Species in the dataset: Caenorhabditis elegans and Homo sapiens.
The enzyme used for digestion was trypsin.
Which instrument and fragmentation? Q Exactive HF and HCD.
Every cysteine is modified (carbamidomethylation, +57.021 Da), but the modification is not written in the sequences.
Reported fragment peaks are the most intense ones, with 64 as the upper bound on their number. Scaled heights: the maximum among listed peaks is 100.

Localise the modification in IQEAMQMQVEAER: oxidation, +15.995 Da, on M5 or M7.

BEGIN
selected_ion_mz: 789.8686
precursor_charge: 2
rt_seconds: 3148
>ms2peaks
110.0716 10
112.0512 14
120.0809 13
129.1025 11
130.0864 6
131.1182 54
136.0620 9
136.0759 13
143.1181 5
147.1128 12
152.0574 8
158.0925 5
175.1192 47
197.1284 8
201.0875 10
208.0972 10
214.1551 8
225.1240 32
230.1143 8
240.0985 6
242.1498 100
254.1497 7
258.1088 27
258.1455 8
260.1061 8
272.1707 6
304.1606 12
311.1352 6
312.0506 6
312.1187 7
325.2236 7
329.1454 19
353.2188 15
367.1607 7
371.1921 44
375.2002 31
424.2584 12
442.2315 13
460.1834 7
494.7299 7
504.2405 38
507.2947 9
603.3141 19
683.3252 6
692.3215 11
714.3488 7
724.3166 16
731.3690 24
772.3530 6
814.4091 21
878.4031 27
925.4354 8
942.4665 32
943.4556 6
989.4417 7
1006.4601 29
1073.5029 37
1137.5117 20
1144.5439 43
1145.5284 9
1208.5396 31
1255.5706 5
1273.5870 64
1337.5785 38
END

The site that agrees with y7 at 878.4031 and y8 at 1006.4601 is M7 and not M5. Site: M7. Peptide: IQEAMQM[Oxidation]QVEAER.

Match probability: 0.99
Fragment annotation: 175.1192 is y1 +R, 304.1606 is y2 +E, 375.2002 is y3 +A, 504.2405 is y4 +E, 603.3141 is y5 +V, 731.3690 is y6 +Q, 878.4031 is y7 +M[Oxidation], 1006.4601 is y8 +Q, 1137.5117 is y9 +M, 1208.5396 is y10 +A, 1337.5785 is y11 +E, 242.1498 is b2 +IQ, 371.1921 is b3 +E, 442.2315 is b4 +A, 158.0925 is y1-NH3, 714.3488 is y6-NH3, 814.4091 is y7-CH4SO, 942.4665 is y8-CH4SO, 989.4417 is y8-NH3, 494.7299 is y8-H2O^2+, 1073.5029 is y9-CH4SO, 1144.5439 is y10-CH4SO, 1273.5870 is y11-CH4SO, 724.3166 is y12-H2O^2+, 225.1240 is b2-NH3, 683.3252 is b6-H2O, 214.1551 is a2, 201.0875 is int. EA, 230.1143 is int. QE-CO, 240.0985 is int. QE-H2O, 258.1088 is int. QE, 260.1061 is int. MQ, 311.1352 is int. QEA-H2O, 329.1454 is int. QEA, 460.1834 is int. QEAM